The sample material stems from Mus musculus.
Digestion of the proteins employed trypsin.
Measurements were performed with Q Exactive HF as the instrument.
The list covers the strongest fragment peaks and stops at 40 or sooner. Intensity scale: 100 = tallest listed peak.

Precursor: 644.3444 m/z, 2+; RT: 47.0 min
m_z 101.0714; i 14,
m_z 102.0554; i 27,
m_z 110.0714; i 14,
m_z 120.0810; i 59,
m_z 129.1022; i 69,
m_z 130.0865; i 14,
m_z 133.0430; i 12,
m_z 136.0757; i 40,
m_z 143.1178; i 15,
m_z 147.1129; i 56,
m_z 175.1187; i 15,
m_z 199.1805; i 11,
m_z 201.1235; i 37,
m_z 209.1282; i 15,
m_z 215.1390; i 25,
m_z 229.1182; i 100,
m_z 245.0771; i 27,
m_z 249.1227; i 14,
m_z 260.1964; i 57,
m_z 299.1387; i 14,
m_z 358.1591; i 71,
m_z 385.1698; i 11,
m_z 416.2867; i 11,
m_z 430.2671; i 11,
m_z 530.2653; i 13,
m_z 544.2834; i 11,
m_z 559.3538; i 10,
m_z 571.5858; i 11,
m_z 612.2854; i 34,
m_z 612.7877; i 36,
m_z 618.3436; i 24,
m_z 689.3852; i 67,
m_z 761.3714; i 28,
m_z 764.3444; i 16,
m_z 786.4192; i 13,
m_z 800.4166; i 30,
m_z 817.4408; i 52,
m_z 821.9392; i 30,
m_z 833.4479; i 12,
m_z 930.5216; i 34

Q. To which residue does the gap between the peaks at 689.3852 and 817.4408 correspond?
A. The gap amounts to 128.0556; the matching residue is glutamine (Q) at residue mass 128.0586.

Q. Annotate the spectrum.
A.
* 147.1129 = y1 +K
* 416.2867 = y4 +VAV
* 618.3436 = y6 +SD
* 689.3852 = y7 +A
* 817.4408 = y8 +Q
* 930.5216 = y9 +L
* 229.1182 = b2 +LD
* 358.1591 = b3 +E
* 129.1022 = y1-H2O
* 130.0865 = y1-NH3
* 800.4166 = y8-NH3
* 201.1235 = a2
* 245.0771 = internal DE
* 101.0714 = immonium Q
* 102.0554 = immonium E

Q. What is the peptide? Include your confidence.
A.
- LDELQASDVAVK: 99%

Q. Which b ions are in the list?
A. b2 and b3.

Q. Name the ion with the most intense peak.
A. The identity of the m/z 229.1182 peak is b2: the first 2 residues (LD), charge 1+.

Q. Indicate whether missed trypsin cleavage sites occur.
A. It has none.

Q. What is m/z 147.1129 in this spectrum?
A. The peak at m/z 147.1129 is the ion y1, which here means the last residue (K), charge 1+.